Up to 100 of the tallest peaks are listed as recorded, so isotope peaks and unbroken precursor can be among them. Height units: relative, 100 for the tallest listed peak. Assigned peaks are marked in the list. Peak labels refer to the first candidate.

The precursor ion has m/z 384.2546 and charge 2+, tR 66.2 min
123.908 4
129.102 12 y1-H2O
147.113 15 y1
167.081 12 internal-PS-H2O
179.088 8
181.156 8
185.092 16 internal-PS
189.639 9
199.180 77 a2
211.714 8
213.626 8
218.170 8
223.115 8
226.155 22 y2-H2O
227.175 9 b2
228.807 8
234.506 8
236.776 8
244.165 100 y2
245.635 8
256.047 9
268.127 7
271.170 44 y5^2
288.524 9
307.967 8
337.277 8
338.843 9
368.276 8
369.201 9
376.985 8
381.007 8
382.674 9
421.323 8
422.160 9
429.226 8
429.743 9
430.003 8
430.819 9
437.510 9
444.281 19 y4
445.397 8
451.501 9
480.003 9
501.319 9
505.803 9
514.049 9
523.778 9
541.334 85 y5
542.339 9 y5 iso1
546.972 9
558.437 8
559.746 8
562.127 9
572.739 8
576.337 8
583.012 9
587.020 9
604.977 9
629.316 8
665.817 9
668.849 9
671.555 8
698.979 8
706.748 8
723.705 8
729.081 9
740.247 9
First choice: ILPSLPK
How sure: highly likely
Modified residues: none | Formula: C37H66N8O9 | Calculated monoisotopic mass: 766.4953 Da | Precursor mass error: -0.8 ppm | Cleavages seen: 4 of 6 | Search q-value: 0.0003 | Protein: Ribosomal protein L1 (CHLRE_07g314100v5, A8I645) | Position in protein: 160-166 | Observed mass: 766.495 Da

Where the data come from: Species: Chlamydomonas reinhardtii. Conditions of this sample: material: soluble secretome of mating gametes; extract: SDS-PAGE gel slice, tryptic digest. The enzyme used for digestion was trypsin. The instrument used was Orbitrap Fusion.